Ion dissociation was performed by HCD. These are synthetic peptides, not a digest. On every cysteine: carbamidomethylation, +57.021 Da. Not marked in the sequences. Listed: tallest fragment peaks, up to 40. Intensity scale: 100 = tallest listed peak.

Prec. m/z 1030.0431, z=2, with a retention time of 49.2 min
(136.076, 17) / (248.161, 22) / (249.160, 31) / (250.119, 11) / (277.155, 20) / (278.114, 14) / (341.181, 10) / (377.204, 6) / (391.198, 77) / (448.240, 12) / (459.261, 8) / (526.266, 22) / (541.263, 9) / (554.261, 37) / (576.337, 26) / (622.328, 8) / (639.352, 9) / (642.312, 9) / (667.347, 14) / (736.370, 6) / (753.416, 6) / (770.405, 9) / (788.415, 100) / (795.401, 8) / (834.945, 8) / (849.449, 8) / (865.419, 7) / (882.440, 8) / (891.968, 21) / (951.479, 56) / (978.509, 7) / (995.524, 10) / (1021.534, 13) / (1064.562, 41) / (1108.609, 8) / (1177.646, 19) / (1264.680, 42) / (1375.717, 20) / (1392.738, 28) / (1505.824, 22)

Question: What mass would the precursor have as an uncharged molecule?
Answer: In daltons, 2058.072, from (m/z − 1.00728) × 2.

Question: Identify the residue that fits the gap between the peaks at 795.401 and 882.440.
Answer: The gap comes to 87.039. The residue that fits is serine (S), residue mass 87.032.

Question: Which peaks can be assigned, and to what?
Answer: y2 at 248.161 | y3 at 377.204 | y4 at 448.240 | y5 at 576.337 | y7 at 788.415 | y8 at 951.479 | y9 at 1064.562 | y10 at 1177.646 | y11 at 1264.680 | y12 at 1392.738 | y13 at 1505.824 | y13(2+) at 753.416 | y14(2+) at 834.945 | y15(2+) at 891.968 | b2 at 277.155 | b3 at 391.198 | b4 at 554.261 | b5 at 667.347 | b6 at 795.401 | b7 at 882.440 | b8 at 995.524 | b9 at 1108.609 | y7-H2O at 770.405 | y12-NH3 at 1375.717 | a2 at 249.160 | a4 at 526.266 | a5 at 639.352 | precursor-NH3(2+) at 1021.534 | int(NY-CO) at 250.119 | int(NY) at 278.114 | int(PDK) at 341.181 | int(PDKAE) at 541.263 | int(PDKAET) at 642.312 | imm. Y at 136.076

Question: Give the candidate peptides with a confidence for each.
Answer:
* YINYLQSLLYPDKAETK [99%]

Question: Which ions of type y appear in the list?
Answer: y2, y3, y4, y5, y7, y8, y9, y10, y11, y12, y13, y14 and y15.

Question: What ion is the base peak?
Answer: mz=788.415; ion=y7; description=the last 7 residues (PDKAETK), charge 1+

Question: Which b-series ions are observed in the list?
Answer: b2, b3, b4, b5, b6, b7, b8 and b9.